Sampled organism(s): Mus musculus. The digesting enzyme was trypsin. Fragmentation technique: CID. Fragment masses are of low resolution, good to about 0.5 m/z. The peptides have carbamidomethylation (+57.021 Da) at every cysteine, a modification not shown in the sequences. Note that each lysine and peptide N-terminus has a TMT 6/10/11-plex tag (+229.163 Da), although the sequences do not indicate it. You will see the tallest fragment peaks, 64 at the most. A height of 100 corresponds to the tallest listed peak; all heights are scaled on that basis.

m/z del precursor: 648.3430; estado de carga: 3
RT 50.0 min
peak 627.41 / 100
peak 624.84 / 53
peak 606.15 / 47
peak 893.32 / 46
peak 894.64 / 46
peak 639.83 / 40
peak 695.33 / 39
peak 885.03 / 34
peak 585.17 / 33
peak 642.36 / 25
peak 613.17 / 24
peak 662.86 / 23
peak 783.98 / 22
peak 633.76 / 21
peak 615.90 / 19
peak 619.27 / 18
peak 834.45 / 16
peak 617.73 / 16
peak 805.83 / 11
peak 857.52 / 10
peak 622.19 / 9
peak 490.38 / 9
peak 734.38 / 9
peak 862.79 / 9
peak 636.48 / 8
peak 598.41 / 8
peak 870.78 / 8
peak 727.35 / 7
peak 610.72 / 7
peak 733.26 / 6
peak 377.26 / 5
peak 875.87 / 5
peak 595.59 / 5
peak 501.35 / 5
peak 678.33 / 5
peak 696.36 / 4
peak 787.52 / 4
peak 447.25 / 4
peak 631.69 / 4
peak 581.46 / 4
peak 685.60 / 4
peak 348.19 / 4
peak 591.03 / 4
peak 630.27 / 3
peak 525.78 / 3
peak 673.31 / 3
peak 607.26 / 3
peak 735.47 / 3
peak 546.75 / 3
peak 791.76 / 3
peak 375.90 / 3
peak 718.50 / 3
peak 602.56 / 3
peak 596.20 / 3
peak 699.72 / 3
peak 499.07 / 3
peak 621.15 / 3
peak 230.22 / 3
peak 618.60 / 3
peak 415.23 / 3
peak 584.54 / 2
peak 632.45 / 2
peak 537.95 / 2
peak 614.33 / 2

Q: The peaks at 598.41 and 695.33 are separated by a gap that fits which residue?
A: The step is 96.92; proline (P) has residue mass 97.05 and matches it.

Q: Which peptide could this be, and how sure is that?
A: FLENCQARPPPAGTR
Estimated confidence: 99%
Other possibilities: nothing close

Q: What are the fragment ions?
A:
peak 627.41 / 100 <?>
peak 624.84 / 53 <b8(2+)>
peak 606.15 / 47 <y11(2+)>
peak 893.32 / 46 <b5>
peak 894.64 / 46 <?>
peak 639.83 / 40 <?>
peak 695.33 / 39 <y7>
peak 885.03 / 34 <b14(2+)>
peak 585.17 / 33 <?>
peak 642.36 / 25 <prec-H2O(3+)>
peak 613.17 / 24 <?>
peak 662.86 / 23 <y12(2+)>
peak 783.98 / 22 <y14(2+)>
peak 633.76 / 21 <?>
peak 615.90 / 19 <b8-H2O(2+)>
peak 619.27 / 18 <b3>
peak 834.45 / 16 <b13(2+)>
peak 617.73 / 16 <?>
peak 805.83 / 11 <b12(2+)>
peak 857.52 / 10 <?>
peak 622.19 / 9 <?>
peak 490.38 / 9 <b2>
peak 734.38 / 9 <?>
peak 862.79 / 9 <?>
peak 636.48 / 8 <?>
peak 598.41 / 8 <y6>
peak 870.78 / 8 <?>
peak 727.35 / 7 <y13(2+)>
peak 610.72 / 7 <?>
peak 733.26 / 6 <b4>
peak 377.26 / 5 <b1>
peak 875.87 / 5 <?>
peak 595.59 / 5 <?>
peak 501.35 / 5 <y5>
peak 678.33 / 5 <?>
peak 696.36 / 4 <y7 iso1>
peak 787.52 / 4 <?>
peak 447.25 / 4 <?>
peak 631.69 / 4 <?>
peak 581.46 / 4 <?>
peak 685.60 / 4 <?>
peak 348.19 / 4 <y7(2+)>
peak 591.03 / 4 <?>
peak 630.27 / 3 <?>
peak 525.78 / 3 <y10(2+)>
peak 673.31 / 3 <b9(2+)>
peak 607.26 / 3 <?>
peak 735.47 / 3 <?>
peak 546.75 / 3 <?>
peak 791.76 / 3 <?>
peak 375.90 / 3 <?>
peak 718.50 / 3 <?>
peak 602.56 / 3 <?>
peak 596.20 / 3 <?>
peak 699.72 / 3 <?>
peak 499.07 / 3 <?>
peak 621.15 / 3 <?>
peak 230.22 / 3 <?>
peak 618.60 / 3 <?>
peak 415.23 / 3 <?>
peak 584.54 / 2 <?>
peak 632.45 / 2 <?>
peak 537.95 / 2 <?>
peak 614.33 / 2 <?>